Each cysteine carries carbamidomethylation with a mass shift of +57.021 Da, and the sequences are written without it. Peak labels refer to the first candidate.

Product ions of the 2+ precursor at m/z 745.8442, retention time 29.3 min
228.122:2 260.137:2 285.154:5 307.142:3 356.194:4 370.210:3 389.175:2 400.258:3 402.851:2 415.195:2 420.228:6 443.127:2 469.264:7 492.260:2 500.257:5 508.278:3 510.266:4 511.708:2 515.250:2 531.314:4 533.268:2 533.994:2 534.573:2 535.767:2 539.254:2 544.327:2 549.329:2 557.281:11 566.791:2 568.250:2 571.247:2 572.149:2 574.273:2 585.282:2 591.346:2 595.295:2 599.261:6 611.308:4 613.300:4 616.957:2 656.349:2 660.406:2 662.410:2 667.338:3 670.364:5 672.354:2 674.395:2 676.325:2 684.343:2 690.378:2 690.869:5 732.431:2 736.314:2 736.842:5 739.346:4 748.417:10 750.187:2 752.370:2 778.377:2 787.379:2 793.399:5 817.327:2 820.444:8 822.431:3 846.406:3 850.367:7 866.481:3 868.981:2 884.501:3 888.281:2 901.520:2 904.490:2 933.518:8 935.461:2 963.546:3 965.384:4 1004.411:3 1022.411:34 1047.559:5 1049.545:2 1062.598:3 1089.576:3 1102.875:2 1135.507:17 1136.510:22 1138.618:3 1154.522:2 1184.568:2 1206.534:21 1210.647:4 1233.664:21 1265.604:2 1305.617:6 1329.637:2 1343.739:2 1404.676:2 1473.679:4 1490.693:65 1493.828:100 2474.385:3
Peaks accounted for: 1022.411: y9 | 1136.510: y10 M+1 | 1206.534: y11 | 1135.507: y10 | 850.367: y7 | 1305.617: y12 | 599.261: y4 | 285.154: b3 | 736.842: parent-H2O++ | 356.194: b4 | 965.384: y8 | 1004.411: y9-H2O | 508.278: b6-H2O | 736.314: y5 | 511.708: y9++ | 568.250: y10++
Ranked matches:
#1 NAVALGDGGHYTCR 0.99
Mods: only the fixed ones; Formula: C61H95N21O21S; Precursor error: +0.4 ppm; Matched intensity: 25%; Cleavages seen: 8 of 13; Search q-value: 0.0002; Protein: Alpha-1B-glycoprotein (A1BG, P04217); Protein positions: 267-280; Specificity: one end was not made by the enzyme

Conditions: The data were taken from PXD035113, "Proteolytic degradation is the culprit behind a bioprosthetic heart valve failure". Taxonomy: Homo sapiens. Proteins were subjected to digestion with trypsin. Instrument used: maXis.